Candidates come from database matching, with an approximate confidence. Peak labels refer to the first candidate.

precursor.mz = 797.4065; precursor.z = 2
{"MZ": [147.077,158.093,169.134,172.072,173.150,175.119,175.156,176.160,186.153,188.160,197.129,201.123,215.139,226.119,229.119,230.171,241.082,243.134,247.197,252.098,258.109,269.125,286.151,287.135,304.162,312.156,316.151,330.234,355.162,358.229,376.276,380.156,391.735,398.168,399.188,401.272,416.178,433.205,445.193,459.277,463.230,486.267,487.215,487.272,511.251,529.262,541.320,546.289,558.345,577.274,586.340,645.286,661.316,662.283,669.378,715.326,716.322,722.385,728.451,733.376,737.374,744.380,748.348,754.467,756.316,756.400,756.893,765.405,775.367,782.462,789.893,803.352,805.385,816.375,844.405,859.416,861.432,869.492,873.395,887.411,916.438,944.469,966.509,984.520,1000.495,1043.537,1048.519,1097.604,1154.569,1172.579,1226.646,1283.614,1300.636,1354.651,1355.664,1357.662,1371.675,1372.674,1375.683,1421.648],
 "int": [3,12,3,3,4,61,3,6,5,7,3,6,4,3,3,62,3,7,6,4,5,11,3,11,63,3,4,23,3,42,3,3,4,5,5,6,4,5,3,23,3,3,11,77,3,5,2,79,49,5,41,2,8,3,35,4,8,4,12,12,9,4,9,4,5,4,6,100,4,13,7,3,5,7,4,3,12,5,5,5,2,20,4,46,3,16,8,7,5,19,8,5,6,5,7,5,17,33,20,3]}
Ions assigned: 175.119 -> y1, 304.162 -> y2, 433.205 -> y3, 546.289 -> y4, 661.316 -> y5, 748.348 -> y6, 861.432 -> y7, 358.229 -> b1, 487.272 -> b2, 586.340 -> b3, 733.376 -> b4, 1048.519 -> b7, 158.093 -> y1-17, 286.151 -> y2-18, 287.135 -> y2-17, 416.178 -> y3-17, 529.262 -> y4-17, 844.405 -> y7-17, 944.469 -> y8-64, 1043.537 -> y9-64, 1172.579 -> y10-64, 669.378 -> b4-64, 782.462 -> b5-64, 869.492 -> b6-64, 984.520 -> b7-64, 1097.604 -> b8-64, 1226.646 -> b9-64, 330.234 -> a1, 459.277 -> a2, 558.345 -> a3, 765.405 -> parent-64^2, 201.123 -> int. IS, 215.139 -> int. LE-28, 229.119 -> int. EV, 243.134 -> int. LE, 316.151 -> int. ISD, 445.193 -> int. SDLE, 230.171 -> whole tag
Hits:
  (+229.16)-QEVM(+15.99)ISDLEER (confident)
Mods: a TMT 6/10/11-plex tag on the N-terminus and oxidation on M4 | Elemental formula: C63[13C]4H113N16[15N]O25S | Share of listed intensity explained: 72% | Cleavages seen: 10 of 10 | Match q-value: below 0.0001 | Measured neutral mass: 1592.798 Da | Residues whose order the peaks leave open: none

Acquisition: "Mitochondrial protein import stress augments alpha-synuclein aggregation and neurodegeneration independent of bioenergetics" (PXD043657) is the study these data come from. Sample: Mus musculus. Sample conditions: material: spinal cord, Triton X-100 insoluble fraction; extract: 0.5% Triton X-100 insoluble fraction. Protease for the digest: trypsin. The instrument used was Orbitrap Fusion Lumos.